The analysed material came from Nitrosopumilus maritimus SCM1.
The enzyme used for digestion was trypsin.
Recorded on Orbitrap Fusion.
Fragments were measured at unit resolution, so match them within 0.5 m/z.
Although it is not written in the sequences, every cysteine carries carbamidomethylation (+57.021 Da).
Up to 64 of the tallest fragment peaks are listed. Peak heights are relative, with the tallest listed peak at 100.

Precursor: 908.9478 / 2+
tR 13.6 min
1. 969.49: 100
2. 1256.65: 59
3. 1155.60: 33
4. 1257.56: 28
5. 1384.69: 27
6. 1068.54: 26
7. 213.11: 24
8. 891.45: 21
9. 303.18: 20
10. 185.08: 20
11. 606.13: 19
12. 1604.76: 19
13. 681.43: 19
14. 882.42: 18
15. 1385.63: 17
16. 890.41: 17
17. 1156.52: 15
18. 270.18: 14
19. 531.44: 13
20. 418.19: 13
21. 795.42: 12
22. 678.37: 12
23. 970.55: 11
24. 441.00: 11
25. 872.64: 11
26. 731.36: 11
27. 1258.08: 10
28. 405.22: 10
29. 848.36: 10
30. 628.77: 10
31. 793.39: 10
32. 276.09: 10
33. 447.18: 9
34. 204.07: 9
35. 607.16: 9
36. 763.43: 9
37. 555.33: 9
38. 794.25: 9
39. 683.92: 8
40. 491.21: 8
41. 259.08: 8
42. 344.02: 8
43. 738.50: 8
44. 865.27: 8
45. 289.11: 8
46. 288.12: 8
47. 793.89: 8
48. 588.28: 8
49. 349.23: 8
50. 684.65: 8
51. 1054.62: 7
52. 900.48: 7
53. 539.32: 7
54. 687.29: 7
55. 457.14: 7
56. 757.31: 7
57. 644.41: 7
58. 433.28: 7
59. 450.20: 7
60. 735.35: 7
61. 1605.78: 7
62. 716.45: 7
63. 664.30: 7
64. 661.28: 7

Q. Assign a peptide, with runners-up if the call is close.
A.
1. LVGYQTSVSSGGYQTNR (prob. 99%)

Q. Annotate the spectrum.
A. 289.11 -> y2, 681.43 -> y5, 738.50 -> y6, 795.42 -> y7, 882.42 -> y8, 969.49 -> y9, 1068.54 -> y10, 1155.60 -> y11, 1256.65 -> y12, 628.77 -> y12^2, 1384.69 -> y13, 1604.76 -> y15, 213.11 -> b2, 270.18 -> b3, 433.28 -> b4, 848.36 -> b8, 664.30 -> y5-NH3, 683.92 -> y13-H2O^2, 793.89 -> y15-H2O^2, 644.41 -> b6-H2O, 731.36 -> b7-H2O, 185.08 -> a2, 405.22 -> a4, 970.55 -> y9+i, 1156.52 -> y11+i, 1257.56 -> y12+i, 1385.63 -> y13+i, 1605.78 -> y15+i

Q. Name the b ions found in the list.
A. b2, b3, b4 and b8.

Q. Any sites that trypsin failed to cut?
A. Zero.